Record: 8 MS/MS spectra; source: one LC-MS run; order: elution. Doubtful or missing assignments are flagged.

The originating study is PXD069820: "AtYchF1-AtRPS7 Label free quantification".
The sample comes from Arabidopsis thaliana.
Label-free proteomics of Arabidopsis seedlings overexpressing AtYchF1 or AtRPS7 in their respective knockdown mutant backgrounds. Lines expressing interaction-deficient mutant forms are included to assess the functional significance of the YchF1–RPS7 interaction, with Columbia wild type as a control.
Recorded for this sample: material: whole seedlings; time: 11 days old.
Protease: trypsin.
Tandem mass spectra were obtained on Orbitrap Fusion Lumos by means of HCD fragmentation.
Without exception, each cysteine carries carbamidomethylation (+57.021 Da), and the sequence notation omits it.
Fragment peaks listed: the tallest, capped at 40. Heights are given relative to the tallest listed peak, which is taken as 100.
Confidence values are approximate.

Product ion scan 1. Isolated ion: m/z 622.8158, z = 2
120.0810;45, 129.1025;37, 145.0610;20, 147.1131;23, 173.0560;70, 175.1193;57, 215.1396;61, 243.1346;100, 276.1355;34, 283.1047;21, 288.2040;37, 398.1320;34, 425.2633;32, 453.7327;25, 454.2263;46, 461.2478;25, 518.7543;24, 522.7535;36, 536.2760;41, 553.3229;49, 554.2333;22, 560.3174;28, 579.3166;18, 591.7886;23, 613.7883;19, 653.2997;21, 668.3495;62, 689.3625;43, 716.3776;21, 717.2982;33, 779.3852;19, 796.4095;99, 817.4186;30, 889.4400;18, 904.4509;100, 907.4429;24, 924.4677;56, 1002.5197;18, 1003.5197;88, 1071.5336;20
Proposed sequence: ANETIHGVEFK
Chance of being right: 40%
Close rivals: SIPEDQDTAIR 5%; anything else 55%
More than one peptide fits the precursor and some of the fragments.
Labelled peaks, assuming the first: y1 +K (147.1131) | y5 (579.3166) | y6 +H (716.3776) | y1-H2O (129.1025) | Imm-F (120.0810)

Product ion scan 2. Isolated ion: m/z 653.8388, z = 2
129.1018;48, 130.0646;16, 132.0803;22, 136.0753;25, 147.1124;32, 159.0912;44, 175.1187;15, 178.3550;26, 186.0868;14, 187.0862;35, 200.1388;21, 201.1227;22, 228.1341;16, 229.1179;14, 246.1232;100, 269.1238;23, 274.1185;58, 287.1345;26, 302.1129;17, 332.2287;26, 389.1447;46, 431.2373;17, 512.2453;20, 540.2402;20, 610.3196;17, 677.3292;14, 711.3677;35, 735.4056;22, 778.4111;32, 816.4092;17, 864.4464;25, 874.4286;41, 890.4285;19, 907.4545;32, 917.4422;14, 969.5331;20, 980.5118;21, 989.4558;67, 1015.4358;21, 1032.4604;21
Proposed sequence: ATNLEMESK(+43.01)LK
Chance of being right: 40%
Close rivals: anything else 60%
Labelled peaks: y1 +K (147.1124) | y6 (778.4111) | y7 +E (907.4545) | b3 +ATN (287.1345) | y1-H2O (129.1018) | y7-NH3 (890.4285) | b3-H2O (269.1238) | b5-NH3 (512.2453)

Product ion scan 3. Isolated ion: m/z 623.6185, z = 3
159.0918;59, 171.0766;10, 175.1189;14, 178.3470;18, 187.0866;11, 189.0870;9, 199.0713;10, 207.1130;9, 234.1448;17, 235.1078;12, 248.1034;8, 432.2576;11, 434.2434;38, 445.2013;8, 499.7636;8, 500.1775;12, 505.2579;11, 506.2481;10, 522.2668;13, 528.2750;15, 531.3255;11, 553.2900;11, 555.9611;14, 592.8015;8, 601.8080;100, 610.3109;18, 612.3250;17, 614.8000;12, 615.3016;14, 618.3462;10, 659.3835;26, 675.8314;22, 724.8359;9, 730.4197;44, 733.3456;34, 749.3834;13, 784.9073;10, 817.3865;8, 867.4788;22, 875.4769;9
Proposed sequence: ESWDMNTEEKIEAASK at M+1
Chance of being right: 99%
Calculated mass: 1866.8306 Da; Bonds covered: 8 of 15
Labelled peaks: y2 +SK (234.1448) | y5 +EAA (505.2579) | y6 +I (618.3462) | y8 +EK (875.4769) | y10^2 +TE (553.2900) | y11^2 +N (610.3109) | y12^2 +M (675.8314) | y13^2 +D (733.3456) | y13-NH3^2 (724.8359) | y14-H2O^2 (817.3865) | b2-H2O (199.0713) | b4-H2O (500.1775) | a2 (189.0870) | Imm-W (159.0918)

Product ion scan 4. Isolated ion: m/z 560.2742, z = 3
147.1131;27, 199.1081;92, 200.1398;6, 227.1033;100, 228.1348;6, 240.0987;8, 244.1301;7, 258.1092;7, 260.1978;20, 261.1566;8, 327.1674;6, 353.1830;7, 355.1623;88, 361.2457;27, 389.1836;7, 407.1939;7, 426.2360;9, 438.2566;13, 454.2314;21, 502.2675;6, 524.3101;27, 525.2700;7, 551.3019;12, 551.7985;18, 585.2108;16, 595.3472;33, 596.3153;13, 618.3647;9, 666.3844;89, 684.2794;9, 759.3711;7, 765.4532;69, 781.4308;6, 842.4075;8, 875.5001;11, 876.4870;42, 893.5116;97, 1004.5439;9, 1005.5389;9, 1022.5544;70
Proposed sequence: HMEGAGVNTYMLINK at M+1
Chance of being right: 55%
Close rivals: anything else 45%
Labelled peaks: y1 +K (147.1131) | y2 +N (261.1566) | y5 +MLI (618.3647) | y6 +Y (781.4308) | y2-NH3 (244.1301)

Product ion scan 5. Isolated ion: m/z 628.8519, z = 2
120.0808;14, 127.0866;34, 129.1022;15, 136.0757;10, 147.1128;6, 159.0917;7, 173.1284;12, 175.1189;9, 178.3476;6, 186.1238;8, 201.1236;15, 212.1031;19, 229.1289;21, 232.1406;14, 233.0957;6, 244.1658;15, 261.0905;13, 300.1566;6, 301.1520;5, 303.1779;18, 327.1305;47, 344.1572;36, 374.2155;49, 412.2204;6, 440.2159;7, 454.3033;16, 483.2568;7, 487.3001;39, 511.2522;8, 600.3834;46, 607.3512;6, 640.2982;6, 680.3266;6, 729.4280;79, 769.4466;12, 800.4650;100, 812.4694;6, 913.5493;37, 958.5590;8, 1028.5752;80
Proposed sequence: GK(+43.01)DLAELIAAGR
Chance of being right: 55%
Close rivals: (+43.01)-GKDLAELIAAGR 35%
Localization is not certain.
Labelled peaks, assuming the first: y1 +R (175.1189) | y2 +G (232.1406) | y3 +A (303.1779) | y4 +A (374.2155) | y5 +I (487.3001) | y6 +L (600.3834) | y7 +E (729.4280) | y8 +A (800.4650) | y9 +L (913.5493) | y10 +D (1028.5752) | b2 +GK(+43.01) (229.1289) | b3 +D (344.1572) | b2-NH3 (212.1031) | b3-NH3 (327.1305) | b4-NH3 (440.2159) | b5-NH3 (511.2522) | b6-NH3 (640.2982) | internal-DLA (300.1566)

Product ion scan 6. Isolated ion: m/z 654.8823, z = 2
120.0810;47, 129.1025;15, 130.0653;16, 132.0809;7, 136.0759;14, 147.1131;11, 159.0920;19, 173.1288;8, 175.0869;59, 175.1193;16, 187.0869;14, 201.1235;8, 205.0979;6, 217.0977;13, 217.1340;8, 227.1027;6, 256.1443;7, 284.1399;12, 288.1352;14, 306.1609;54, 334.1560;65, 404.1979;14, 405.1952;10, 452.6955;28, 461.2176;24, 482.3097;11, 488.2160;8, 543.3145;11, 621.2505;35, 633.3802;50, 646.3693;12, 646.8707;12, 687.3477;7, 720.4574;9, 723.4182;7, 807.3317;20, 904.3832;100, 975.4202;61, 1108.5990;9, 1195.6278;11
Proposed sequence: no confident match

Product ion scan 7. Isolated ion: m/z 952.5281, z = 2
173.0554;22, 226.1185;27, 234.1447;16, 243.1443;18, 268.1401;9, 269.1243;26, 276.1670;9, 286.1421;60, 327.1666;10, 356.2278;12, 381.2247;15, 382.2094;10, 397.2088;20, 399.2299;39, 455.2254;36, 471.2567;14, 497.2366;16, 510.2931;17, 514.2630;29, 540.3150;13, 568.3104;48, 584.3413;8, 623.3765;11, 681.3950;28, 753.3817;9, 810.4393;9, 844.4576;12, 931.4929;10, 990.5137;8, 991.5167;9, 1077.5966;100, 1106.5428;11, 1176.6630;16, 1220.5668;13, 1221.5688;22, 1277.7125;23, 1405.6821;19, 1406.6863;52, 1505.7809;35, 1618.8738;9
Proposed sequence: none found

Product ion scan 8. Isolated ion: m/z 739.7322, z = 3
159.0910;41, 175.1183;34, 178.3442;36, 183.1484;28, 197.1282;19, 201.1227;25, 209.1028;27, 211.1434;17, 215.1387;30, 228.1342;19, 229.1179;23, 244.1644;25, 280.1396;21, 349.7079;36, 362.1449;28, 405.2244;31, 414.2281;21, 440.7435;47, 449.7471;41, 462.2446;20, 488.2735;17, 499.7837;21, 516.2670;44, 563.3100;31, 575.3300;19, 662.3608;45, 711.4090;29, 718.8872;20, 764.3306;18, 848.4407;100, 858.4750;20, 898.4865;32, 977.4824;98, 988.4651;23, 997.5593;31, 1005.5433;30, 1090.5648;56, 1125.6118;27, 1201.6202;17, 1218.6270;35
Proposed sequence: AHAVHPITAVQIEWSLWTR at M+2
Chance of being right: 99%
Calculated mass: 2214.1698 Da; Bonds covered: 13 of 18
Labelled peaks: y1 +R (175.1183) | y3 +WT (462.2446) | y4 +L (575.3300) | y5 +S (662.3608) | y6 +W (848.4407) | y7 +E (977.4824) | y8 +I (1090.5648) | y9 +Q (1218.6270) | b2 +AH (209.1028) | b3 +A (280.1396) | b5 +VH (516.2670) | b8^2 +PIT (414.2281) | b9 +A (898.4865) | b9^2 (449.7471) | b10 +V (997.5593) | b11 +Q (1125.6118) | b11^2 (563.3100) | b8-H2O^2 (405.2244) | b9-H2O^2 (440.7435) | a5 (488.2735) | internal-PI-CO (183.1484) | internal-IT-H2O (197.1282) | internal-SL (201.1227) | internal-PI (211.1434) | internal-IT (215.1387) | internal-VQ (228.1342) | Imm-W (159.0910)